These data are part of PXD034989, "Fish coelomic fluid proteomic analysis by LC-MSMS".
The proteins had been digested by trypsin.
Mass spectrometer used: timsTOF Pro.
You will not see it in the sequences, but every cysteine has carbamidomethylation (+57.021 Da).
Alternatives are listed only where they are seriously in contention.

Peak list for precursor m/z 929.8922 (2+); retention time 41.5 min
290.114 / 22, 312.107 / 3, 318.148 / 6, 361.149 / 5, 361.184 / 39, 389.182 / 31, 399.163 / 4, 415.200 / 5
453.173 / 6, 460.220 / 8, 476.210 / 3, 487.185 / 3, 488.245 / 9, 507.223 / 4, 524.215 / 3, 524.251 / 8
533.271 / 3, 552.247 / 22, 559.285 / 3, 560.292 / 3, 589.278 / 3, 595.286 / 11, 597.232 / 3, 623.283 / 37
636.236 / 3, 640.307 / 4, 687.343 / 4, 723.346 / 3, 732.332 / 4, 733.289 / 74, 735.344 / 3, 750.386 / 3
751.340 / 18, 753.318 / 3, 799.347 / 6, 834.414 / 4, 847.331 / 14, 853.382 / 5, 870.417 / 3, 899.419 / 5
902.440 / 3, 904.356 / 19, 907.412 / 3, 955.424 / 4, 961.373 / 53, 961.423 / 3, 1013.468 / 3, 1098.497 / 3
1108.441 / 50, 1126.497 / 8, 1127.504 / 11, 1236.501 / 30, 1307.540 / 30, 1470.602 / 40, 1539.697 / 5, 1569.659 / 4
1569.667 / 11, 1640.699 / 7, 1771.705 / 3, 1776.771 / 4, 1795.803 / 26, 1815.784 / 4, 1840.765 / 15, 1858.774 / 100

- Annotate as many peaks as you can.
  361.18 = y3 +GER | 476.21 = y4 +D | 636.24 = y5 +C | 733.29 = y6 +P | 847.33 = y7 +N | 904.36 = y8 +G | 961.37 = y9 +G | 1108.44 = y10 +F | 1236.50 = y11 +Q | 1307.54 = y12 +A | 1470.60 = y13 +Y | 1569.67 = y14 +V | 1640.70 = y15 +A | 290.11 = b3 +AM[+15.9949]A | 389.18 = b4 +V | 552.25 = b5 +Y | 623.28 = b6 +A | 751.34 = b7 +Q | 955.42 = b9 +FG | 1126.50 = b11 +GN | 488.25 = b5-CH4SO | 559.29 = b6-CH4SO | 687.34 = b7-CH4SO | 834.41 = b8-CH4SO | 524.25 = a5 | 595.29 = a6 | 723.35 = a7 | 1098.50 = a11 | 1858.77 = parent | 318.15 = int M[+15.9949]AV | 1127.50 = b11 isotope

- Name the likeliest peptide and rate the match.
  AM[+15.9949]AVYAQFGGNPCDGER
Confidence: confident, 99%
Other candidates: nothing close

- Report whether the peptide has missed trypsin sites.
  None.

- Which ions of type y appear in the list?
  y3, y4, y5, y6, y7, y8, y9, y10, y11, y12, y13, y14 and y15.